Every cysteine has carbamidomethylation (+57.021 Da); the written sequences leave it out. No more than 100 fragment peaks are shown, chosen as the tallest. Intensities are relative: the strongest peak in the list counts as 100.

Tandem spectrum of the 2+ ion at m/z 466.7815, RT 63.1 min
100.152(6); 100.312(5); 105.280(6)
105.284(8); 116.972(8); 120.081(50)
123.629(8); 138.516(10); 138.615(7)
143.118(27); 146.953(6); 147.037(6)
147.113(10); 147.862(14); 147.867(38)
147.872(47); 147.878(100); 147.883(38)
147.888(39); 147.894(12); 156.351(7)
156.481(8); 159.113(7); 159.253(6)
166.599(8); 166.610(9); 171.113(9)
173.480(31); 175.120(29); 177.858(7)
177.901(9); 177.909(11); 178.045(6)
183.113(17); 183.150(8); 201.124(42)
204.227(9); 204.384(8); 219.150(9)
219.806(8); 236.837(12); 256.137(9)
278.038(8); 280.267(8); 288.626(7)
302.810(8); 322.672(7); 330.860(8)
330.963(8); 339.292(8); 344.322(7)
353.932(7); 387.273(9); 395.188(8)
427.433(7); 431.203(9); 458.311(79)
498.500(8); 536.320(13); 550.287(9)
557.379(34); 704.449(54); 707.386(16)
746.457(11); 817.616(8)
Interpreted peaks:
y1 +R: 175.120
y3 +VL: 387.273
y4 +A: 458.311
y5 +V: 557.379
y6 +F: 704.449
a2: 201.124
Imm-F: 120.081
Peptide call: EVFVAVLR, probability 0.98
PTMs: none; Formula: C44H73N11O11; Error: -0.7 ppm; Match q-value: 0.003; Protein match: DNA mismatch repair protein MutL (mutL, Q72ET5); Residues: 325-332; Neutral mass: 931.548 Da; Stretches of unproven order: E1-V2, V6-L7

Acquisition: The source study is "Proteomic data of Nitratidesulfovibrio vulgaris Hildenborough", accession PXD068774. The biological source of the sample is Nitratidesulfovibrio vulgaris str. Hildenborough. The sample: strain: Hildenborough DSM 644; material: whole cell pellet; treatment: no sulfamethoxazole; dose: 0 µM; medium: hydrogen, acetate, sulfate; time: day 31, late stationary phase; extract: tryptic digest of crude extract. Protease used: trypsin. Instrument and fragmentation method: Orbitrap Fusion, HCD.